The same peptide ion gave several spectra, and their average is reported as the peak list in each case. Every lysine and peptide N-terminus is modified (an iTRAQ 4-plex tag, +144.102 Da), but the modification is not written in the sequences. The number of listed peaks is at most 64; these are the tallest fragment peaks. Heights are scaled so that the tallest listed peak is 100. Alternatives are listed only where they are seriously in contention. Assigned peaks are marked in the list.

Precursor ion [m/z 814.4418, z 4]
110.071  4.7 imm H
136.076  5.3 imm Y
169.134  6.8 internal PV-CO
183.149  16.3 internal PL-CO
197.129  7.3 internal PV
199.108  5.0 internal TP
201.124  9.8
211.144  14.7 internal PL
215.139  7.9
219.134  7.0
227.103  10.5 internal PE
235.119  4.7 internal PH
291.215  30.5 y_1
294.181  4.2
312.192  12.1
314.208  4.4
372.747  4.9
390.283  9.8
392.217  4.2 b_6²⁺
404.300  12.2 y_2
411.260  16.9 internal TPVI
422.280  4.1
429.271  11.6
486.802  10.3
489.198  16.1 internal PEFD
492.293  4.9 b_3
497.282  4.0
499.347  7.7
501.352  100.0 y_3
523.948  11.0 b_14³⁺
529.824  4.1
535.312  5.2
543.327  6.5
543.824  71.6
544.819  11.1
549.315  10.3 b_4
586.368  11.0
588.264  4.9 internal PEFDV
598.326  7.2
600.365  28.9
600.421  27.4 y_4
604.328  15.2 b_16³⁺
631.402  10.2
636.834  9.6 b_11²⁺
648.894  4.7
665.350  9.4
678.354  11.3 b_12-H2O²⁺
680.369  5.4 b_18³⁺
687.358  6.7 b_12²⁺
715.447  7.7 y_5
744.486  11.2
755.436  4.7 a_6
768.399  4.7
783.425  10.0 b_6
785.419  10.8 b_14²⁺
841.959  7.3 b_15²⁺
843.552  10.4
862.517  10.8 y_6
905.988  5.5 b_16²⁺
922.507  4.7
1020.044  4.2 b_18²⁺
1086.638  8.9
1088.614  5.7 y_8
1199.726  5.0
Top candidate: AYLGPHPASPHTPVIQIDQPEFDVPLK, 99%
Formula: C146[13C]6H232N36[15N]2O41; Calculated monoisotopic mass: 3253.7379 Da; Matched intensity: 58%; Bonds covered: 16 of 26

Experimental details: In terms of species, the sample is from Plasmodium falciparum. MS/MS fragmentation: HCD.